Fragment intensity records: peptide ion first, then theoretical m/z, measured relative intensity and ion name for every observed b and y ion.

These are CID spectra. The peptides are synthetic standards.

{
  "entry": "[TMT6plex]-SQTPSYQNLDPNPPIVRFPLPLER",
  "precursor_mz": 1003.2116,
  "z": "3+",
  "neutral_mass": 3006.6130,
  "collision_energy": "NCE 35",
  "mz": [546.308, 717.435, 822.983, 871.504, 893.457, 1231.663, 1346.216, 1363.669, 1417.258],
  "rel": [1.0, 4.0, 100.0, 1.0, 1.0, 3.0, 2.0, 29.0, 2.0],
  "ann": ["b3", "y12(2+)", "y14(2+)", "y7", "b6", "y21(2+)", "y23(2+)", "b10", "b23(2+)"]
}

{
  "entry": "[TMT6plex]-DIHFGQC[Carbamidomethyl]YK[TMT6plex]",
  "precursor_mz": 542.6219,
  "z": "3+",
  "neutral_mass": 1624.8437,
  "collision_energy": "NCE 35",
  "mz": [298.174, 345.197, 350.189, 371.708, 376.276, 400.219, 414.218, 442.729, 458.281, 464.248, 516.263, 539.339, 584.792, 595.340, 625.795, 641.334, 699.370, 742.409, 799.430, 827.428, 884.450, 927.489, 1031.518],
  "rel": [33.7, 33.7, 9.6, 15.7, 53.0, 37.4, 8.4, 3.6, 22.9, 80.7, 61.4, 20.5, 3.6, 100.0, 7.2, 41.0, 73.5, 10.8, 12.0, 10.8, 27.7, 7.2, 4.8],
  "ann": ["b3(2+)", "b1", "y3(2+)", "b4(2+)", "y1", "b5(2+)", "y4(2+)", "y5(2+)", "b2", "b6(2+)", "y6(2+)", "y2", "y7(2+)", "b3", "b8(2+)", "y8(2+)", "y3", "b4", "b5", "y4", "y5", "b6", "y6"]
}

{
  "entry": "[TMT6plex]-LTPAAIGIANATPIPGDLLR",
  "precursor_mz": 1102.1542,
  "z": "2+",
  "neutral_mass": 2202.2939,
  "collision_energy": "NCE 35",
  "mz": [343.254, 401.287, 444.302, 516.314, 526.809, 541.355, 573.336, 583.830, 612.392, 619.349, 670.388, 675.891, 683.429, 704.401, 760.943, 783.472, 796.513, 853.534, 880.525, 931.031, 966.619, 981.573, 1037.656, 1052.610, 1151.699, 1166.653, 1222.736, 1237.690, 1323.783, 1350.774, 1407.795, 1420.836, 1520.880, 1533.920, 1591.917, 1630.973, 1662.954, 1687.994, 1760.006, 1803.021, 1861.054, 1916.105],
  "rel": [25.0, 31.0, 52.0, 7.0, 13.0, 3.0, 5.0, 6.0, 22.0, 5.0, 90.0, 3.0, 55.0, 7.0, 6.0, 3.0, 49.0, 28.0, 72.0, 9.0, 50.0, 36.0, 64.0, 43.0, 13.0, 29.0, 31.0, 52.0, 53.0, 11.0, 74.0, 5.0, 31.0, 60.0, 20.0, 3.0, 8.0, 4.0, 100.0, 34.0, 26.0, 3.0],
  "ann": ["b1", "y3", "b2", "y4", "y10(2+)", "b3", "y5", "y11(2+)", "b4", "y12(2+)", "y6", "y13(2+)", "b5", "y14(2+)", "y15(2+)", "y7", "b6", "b7", "y8", "y19(2+)", "b8", "y9", "b9", "y10", "b10", "y11", "b11", "y12", "b12", "y13", "y14", "b13", "y15", "b14", "y16", "b15", "y17", "b16", "y18", "b17", "y19", "b18"]
}

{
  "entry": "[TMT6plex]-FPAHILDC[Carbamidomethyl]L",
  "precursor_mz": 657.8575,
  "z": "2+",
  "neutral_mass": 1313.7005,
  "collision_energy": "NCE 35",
  "mz": [292.133, 341.697, 377.239, 398.239, 407.159, 454.781, 474.291, 512.295, 520.244, 545.328, 592.310, 633.328, 682.387, 770.387, 795.471, 908.556, 938.476, 1023.582],
  "rel": [20.0, 46.0, 15.0, 61.0, 11.0, 32.0, 2.0, 80.0, 30.0, 38.0, 100.0, 14.0, 46.0, 9.0, 62.0, 31.0, 10.0, 22.0],
  "ann": ["y2", "b4(2+)", "b1", "b5(2+)", "y3", "b6(2+)", "b2", "b7(2+)", "y4", "b3", "b8(2+)", "y5", "b4", "y6", "b5", "b6", "y8", "b7"]
}

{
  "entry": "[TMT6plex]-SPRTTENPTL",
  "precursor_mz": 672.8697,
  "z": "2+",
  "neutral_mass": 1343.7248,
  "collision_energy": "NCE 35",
  "mz": [233.150, 317.202, 330.202, 386.729, 444.245, 451.251, 508.272, 514.772, 556.799, 570.356, 607.322, 772.451, 775.383, 901.494, 931.484, 1015.537, 1028.537, 1213.637],
  "rel": [2.0, 11.0, 14.0, 4.0, 5.0, 41.0, 68.0, 1.0, 35.0, 4.0, 100.0, 2.0, 1.0, 14.0, 1.0, 34.0, 23.0, 1.0],
  "ann": ["y2", "b1", "y3", "b5(2+)", "y4", "b6(2+)", "b7(2+)", "y9(2+)", "b8(2+)", "b3", "b9(2+)", "b5", "y7", "b6", "y8", "b7", "y9", "b9"]
}

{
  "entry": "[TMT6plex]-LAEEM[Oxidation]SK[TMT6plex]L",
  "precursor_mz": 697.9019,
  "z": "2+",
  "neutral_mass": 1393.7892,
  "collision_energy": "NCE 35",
  "mz": [343.254, 414.291, 489.360, 526.778, 543.334, 576.392, 632.355, 672.377, 723.427, 819.412, 852.470, 906.444, 981.512, 1052.550],
  "rel": [41.0, 28.0, 17.0, 1.0, 50.0, 23.0, 100.0, 50.0, 19.0, 10.0, 30.0, 5.0, 20.0, 39.0],
  "ann": ["b1", "b2", "y2", "y7(2+)", "b3", "y3", "b7(2+)", "b4", "y4", "b5", "y5", "b6", "y6", "y7"]
}

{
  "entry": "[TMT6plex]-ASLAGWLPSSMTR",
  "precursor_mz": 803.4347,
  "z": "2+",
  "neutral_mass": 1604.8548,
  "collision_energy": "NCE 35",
  "mz": [276.167, 301.207, 388.239, 407.207, 489.247, 494.239, 501.323, 572.361, 581.271, 609.819, 629.382, 653.335, 678.324, 791.408, 815.461, 928.545, 977.487, 1025.598, 1034.509, 1105.546, 1112.630, 1199.662, 1218.630, 1305.662, 1330.703, 1431.750],
  "rel": [1.0, 18.0, 30.0, 4.0, 15.0, 6.0, 41.0, 59.0, 4.0, 5.0, 44.0, 5.0, 89.0, 49.0, 60.0, 100.0, 28.0, 3.0, 72.0, 61.0, 6.0, 6.0, 19.0, 35.0, 3.0, 11.0],
  "ann": ["y2", "b1", "b2", "y3", "y8(2+)", "y4", "b3", "b4", "y5", "y11(2+)", "b5", "y12(2+)", "y6", "y7", "b6", "b7", "y8", "b8", "y9", "y10", "b9", "b10", "y11", "y12", "b11", "b12"]
}

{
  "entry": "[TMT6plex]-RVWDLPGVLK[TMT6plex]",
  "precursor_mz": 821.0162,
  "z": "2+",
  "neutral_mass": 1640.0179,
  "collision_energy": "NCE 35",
  "mz": [376.276, 386.271, 485.340, 489.360, 578.850, 588.428, 633.382, 645.450, 671.419, 742.502, 786.446, 855.586, 899.530, 970.613, 1053.604, 1152.673, 1156.693, 1255.761, 1265.757],
  "rel": [11.0, 4.0, 1.0, 8.0, 1.0, 2.0, 1.0, 8.0, 2.0, 28.0, 100.0, 80.0, 11.0, 3.0, 1.0, 5.0, 3.0, 4.0, 7.0],
  "ann": ["y1", "b1", "b2", "y2", "y8(2+)", "y3", "b9(2+)", "y4", "b3", "y5", "b4", "y6", "b5", "y7", "b7", "b8", "y8", "y9", "b9"]
}

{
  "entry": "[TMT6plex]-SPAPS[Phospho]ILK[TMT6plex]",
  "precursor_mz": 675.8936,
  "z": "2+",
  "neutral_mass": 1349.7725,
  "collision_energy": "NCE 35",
  "mz": [317.202, 376.276, 385.225, 414.255, 433.751, 469.270, 485.292, 489.360, 517.796, 582.345, 602.444, 749.343, 769.442, 862.427, 866.495, 937.532, 975.511, 1034.585],
  "rel": [60.0, 47.0, 4.0, 9.0, 8.0, 8.0, 100.0, 23.0, 14.0, 16.0, 56.0, 6.0, 30.0, 8.0, 54.0, 34.0, 19.0, 36.0],
  "ann": ["b1", "y1", "y4(2+)", "b2", "y5(2+)", "y6(2+)", "b3", "y2", "y7(2+)", "b4", "y3", "b5", "y4", "b6", "y5", "y6", "b7", "y7"]
}